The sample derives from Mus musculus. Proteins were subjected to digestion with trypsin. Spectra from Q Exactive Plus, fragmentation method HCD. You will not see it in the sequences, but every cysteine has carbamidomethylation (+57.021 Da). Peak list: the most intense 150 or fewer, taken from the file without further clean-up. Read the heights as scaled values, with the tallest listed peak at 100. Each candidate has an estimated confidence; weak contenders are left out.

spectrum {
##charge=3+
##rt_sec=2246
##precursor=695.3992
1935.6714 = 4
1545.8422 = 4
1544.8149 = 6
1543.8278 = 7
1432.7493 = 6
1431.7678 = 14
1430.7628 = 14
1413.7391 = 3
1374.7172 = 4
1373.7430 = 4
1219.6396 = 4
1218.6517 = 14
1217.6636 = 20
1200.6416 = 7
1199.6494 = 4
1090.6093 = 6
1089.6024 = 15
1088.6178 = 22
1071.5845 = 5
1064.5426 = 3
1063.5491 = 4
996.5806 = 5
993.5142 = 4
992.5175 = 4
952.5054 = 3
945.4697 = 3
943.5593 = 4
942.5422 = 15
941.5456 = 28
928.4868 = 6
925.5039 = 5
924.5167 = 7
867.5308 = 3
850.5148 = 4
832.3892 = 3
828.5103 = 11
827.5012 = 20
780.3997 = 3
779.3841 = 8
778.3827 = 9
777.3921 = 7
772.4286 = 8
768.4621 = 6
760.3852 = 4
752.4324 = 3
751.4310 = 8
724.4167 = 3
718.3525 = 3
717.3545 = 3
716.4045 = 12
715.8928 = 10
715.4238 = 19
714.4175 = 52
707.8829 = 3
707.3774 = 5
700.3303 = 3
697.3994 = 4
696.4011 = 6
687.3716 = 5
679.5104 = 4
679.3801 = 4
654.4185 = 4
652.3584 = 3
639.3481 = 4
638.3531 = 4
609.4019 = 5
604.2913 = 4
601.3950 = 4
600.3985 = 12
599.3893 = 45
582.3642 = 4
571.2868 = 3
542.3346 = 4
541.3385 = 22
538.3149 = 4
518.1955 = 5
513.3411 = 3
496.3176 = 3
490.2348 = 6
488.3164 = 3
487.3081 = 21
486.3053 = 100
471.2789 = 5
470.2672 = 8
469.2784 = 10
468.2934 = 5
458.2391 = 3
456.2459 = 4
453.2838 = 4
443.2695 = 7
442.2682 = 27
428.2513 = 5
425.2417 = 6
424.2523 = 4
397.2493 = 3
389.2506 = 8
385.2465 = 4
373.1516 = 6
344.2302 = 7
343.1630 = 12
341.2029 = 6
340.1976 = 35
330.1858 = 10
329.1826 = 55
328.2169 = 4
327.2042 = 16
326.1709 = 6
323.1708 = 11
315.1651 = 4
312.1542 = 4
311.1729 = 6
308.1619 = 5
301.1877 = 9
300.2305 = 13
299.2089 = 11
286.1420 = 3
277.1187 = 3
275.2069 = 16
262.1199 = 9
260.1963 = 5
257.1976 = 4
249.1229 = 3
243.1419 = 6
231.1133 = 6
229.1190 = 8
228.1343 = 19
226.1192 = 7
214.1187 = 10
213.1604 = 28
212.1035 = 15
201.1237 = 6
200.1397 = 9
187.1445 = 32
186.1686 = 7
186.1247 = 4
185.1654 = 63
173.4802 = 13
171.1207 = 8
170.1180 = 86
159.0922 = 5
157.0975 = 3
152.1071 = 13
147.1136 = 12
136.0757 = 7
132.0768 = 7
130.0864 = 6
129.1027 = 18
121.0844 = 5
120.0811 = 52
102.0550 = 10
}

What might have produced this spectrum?
VLNK(+86.04)LGGVEFNIDLPNKK
Reliability: 0.90
Other candidates: -

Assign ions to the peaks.
486.3053 -> y4; 185.1654 -> a2; 329.1826 -> internal-NK(+86.04); 714.4175 -> y6; 120.0811 -> immonium F; 599.3893 -> y5; 340.1976 -> internal-PNK; 213.1604 -> b2; 941.5456 -> y8; 442.2682 -> internal-LNK(+86.04); 1088.6178 -> y9; 541.3385 -> b4; 487.3081 -> y4 13C; 1217.6636 -> y10; 827.5012 -> y7; 715.4238 -> y6 13C; 228.1343 -> internal-LN; 129.1027 -> y1-18; 275.2069 -> y2; 327.2042 -> b3; 212.1035 -> internal-PN; 942.5422 -> y8 13C; 1431.7678 -> y13 13C; 1430.7628 -> y13; 343.1630 -> internal-NID; 147.1136 -> y1; 299.2089 -> a3; 828.5103 -> y7 13C; 715.8928 -> y13^2; 214.1187 -> internal-GGV; 330.1858 -> internal-NK(+86.04) 13C; 469.2784 -> y4-17; 102.0550 -> immonium E; 301.1877 -> internal-NK(+86.04)-28; 262.1199 -> internal-FN; 200.1397 -> internal-LN-28; 772.4286 -> y14^2; 229.1190 -> internal-VE; 389.2506 -> y3; 751.4310 -> b7-17; 186.1686 -> a2 13C; 924.5167 -> y8-17; 1543.8278 -> y14; 1200.6416 -> y10-17; 443.2695 -> internal-LNK(+86.04) 13C; 201.1237 -> internal-VE-28; 130.0864 -> y1-17; 768.4621 -> b7; 490.2348 -> internal-VEFN; 326.1709 -> internal-DLP; 341.2029 -> internal-PNK 13C; 121.0844 -> immonium F 13C; 996.5806 -> b9; 687.3716 -> y12^2; 1071.5845 -> y9-17; 468.2934 -> y4-18; 707.3774 -> y13-17^2; 471.2789 -> y8^2; 1373.7430 -> y12; 850.5148 -> b8-17; 456.2459 -> internal-NIDL; 257.1976 -> y2-18; 1199.6494 -> y10-18; 654.4185 -> b5; 582.3642 -> y5-17; 385.2465 -> internal-K(+86.04)LG; 453.2838 -> internal-LPNK; 707.8829 -> y13-17^2 13C; 1413.7391 -> y13-17; 157.0975 -> internal-GV; 867.5308 -> b8; 249.1229 -> internal-EF-28; 513.3411 -> a4; 752.4324 -> b7-17 13C; 286.1420 -> internal-GVE; 277.1187 -> internal-EF

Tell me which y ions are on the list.
y1, y2, y3, y4, y5, y6, y7, y8, y9, y10, y12, y13 and y14.

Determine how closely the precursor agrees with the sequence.
A theoretical m/z of 695.3965 puts the error at +3.8 ppm.

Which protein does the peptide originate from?
Copper transport protein ATOX1 (Atox1, O08997), residues 22 to 39.